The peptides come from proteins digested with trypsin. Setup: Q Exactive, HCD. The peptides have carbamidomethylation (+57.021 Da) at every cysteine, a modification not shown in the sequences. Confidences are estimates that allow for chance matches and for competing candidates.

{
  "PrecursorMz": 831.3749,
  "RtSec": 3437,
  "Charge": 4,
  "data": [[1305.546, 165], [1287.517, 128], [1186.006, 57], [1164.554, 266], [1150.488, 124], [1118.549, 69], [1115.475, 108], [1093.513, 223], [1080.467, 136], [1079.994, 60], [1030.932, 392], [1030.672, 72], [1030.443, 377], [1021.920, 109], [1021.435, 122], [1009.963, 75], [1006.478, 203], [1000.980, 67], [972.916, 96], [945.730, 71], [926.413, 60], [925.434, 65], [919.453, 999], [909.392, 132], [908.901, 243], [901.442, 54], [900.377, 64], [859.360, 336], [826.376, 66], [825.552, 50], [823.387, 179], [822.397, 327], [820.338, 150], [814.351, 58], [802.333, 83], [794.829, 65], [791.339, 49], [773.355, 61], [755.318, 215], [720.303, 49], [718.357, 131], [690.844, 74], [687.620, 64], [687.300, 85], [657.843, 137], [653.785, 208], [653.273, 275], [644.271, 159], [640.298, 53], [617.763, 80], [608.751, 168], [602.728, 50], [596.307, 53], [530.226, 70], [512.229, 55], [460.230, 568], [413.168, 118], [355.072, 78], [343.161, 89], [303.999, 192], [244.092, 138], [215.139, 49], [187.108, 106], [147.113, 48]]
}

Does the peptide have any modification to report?
No, there is none to report.

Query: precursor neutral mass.
Mass (neutral) 3321.470 Da, computed as (m/z − 1.00728) × 4.

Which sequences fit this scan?
EFHHGPDPTDTAPGEEVQDVASSPPESSFQK
Reliability: confident

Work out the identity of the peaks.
{"y1": 147.113, "int(QD)": 244.092, "int(VQD)": 343.161, "int(PGEE)": 413.168, "y8^2": 460.230, "b15^3": 530.226, "y5": 596.307, "b11-H2O^2": 608.751, "b11^2": 617.763, "int(PGEEVQ)": 640.298, "b12-H2O^2": 644.271, "b12^2": 653.273, "b19^3": 687.300, "b20^3": 720.303, "b15^2": 794.829, "b7-H2O": 802.333, "b7": 820.338, "y7": 822.397, "b16^2": 859.360, "y8-H2O": 901.442, "b17^2": 908.901, "y8": 919.453, "b18^2": 972.916, "y9": 1006.478, "b19-H2O^2": 1021.435, "b19-NH3^2": 1021.920, "b19^2": 1030.443, "y10": 1093.513, "b21^2": 1115.475, "b22-NH3^2": 1150.488, "y11": 1164.554, "b12-H2O": 1287.517, "b12": 1305.546}

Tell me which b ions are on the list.
b7, b11, b12, b15, b16, b17, b18, b19, b20 and b21.

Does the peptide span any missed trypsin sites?
No site was missed.